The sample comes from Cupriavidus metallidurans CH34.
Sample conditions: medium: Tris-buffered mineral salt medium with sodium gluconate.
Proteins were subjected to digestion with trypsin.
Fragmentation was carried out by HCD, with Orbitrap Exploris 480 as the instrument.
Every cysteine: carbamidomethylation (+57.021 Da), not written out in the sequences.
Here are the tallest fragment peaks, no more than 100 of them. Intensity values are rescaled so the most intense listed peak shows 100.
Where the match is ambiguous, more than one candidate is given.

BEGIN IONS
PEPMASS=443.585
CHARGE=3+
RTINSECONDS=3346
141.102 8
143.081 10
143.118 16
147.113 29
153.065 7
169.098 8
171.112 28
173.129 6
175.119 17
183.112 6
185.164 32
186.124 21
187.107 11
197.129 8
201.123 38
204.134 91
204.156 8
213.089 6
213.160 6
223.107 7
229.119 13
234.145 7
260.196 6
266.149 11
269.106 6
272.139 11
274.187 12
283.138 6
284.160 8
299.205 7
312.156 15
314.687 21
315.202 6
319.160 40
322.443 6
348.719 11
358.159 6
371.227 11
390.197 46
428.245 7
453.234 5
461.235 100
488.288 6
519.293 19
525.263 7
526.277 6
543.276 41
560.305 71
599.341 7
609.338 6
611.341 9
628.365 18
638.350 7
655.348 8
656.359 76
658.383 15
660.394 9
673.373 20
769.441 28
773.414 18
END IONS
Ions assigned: y1 at 147.113, y2 at 204.134, y3 at 319.160, y4 at 390.197, y5 at 461.235, y6 at 560.305, b2 at 171.112, b3 at 299.205, b4 at 428.245, b5 at 543.276, b5^2+ at 272.139, b6 at 656.359, b7 at 769.441, y2-H2O at 186.124, y2-NH3 at 187.107, b3-H2O^2+ at 141.102, b5-H2O at 525.263, b6-H2O at 638.350, a2 at 143.118, a6 at 628.365, int(AA) at 143.081, int(LV-CO) at 185.164, int(DL-CO) at 201.123, int(LV) at 213.160, int(DL) at 229.119, int(EDL) at 358.159
Sequences that fit:
#1 LGKEDLLVAADGK (99%)
Calculated monoisotopic mass: 1327.7347 Da
Intensity explained: 70%
Backbone bonds with an ion: 11 of 12
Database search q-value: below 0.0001
Source protein: NAD-dependent epimerase/dehydratase (Rmet_2094, Q1LLK3)
Organism: Cupriavidus metallidurans
Precursor neutral mass: 1327.733 Da
Residues the ladder does not order: L1-G2